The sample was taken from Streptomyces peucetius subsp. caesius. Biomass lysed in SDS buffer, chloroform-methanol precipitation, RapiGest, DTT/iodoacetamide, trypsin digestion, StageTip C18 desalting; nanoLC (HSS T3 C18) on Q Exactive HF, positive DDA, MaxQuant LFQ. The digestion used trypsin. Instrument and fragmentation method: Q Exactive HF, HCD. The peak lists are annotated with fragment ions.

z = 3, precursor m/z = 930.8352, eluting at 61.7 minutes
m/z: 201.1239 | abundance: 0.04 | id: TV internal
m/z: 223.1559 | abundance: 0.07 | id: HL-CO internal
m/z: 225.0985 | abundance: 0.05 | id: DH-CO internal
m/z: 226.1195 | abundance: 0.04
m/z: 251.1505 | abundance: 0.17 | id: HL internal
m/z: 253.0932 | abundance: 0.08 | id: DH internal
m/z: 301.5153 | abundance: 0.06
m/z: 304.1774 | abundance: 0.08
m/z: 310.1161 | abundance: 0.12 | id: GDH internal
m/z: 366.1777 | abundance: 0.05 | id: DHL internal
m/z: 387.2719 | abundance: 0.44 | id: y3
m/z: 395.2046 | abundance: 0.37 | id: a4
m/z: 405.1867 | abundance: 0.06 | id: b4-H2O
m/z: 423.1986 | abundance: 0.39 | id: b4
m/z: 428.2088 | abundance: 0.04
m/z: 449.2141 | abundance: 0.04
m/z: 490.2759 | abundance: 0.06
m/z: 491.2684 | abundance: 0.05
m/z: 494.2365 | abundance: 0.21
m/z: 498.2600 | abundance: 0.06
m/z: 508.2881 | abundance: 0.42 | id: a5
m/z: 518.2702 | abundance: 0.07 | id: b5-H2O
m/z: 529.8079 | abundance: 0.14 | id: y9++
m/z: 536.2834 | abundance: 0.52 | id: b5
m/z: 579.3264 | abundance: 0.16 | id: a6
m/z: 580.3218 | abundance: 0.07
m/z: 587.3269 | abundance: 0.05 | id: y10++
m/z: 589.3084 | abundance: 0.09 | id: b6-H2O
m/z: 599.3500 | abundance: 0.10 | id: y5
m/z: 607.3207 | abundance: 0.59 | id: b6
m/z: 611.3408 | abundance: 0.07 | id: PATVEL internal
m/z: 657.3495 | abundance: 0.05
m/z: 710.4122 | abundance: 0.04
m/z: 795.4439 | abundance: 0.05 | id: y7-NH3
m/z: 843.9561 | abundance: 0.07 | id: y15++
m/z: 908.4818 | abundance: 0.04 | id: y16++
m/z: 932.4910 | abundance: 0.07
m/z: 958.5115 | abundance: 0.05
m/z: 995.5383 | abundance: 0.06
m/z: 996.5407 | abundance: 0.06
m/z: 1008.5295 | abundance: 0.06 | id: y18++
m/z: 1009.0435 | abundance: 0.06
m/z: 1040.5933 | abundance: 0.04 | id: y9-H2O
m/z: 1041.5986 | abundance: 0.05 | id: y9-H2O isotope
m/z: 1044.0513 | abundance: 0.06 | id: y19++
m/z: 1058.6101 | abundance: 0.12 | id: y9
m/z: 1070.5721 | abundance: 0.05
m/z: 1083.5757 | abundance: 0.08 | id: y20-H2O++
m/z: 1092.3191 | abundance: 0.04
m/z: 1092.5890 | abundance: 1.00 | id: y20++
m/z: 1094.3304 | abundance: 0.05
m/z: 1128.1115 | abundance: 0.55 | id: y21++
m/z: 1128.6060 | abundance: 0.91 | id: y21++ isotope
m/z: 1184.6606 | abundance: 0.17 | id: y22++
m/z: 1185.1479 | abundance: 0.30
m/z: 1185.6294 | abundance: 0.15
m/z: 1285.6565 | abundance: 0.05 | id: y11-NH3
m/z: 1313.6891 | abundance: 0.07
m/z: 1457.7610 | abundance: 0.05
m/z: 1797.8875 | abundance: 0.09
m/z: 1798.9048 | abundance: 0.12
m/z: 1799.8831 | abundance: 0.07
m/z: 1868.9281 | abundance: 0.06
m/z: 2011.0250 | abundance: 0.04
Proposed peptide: LGDHLAPATVELVTAEDFVGRPDLVR (0.90)
PTMs: none
Theoretical neutral mass: 2789.4712 Da
Precursor mass error: +4.5 ppm
Cleavages seen: 11 of 25
Precursor neutral mass: 2789.484 Da
Residues whose order the peaks leave open: L1-H4, T9-V10, L12-E16, F18-R21, P22-D23, L24-R26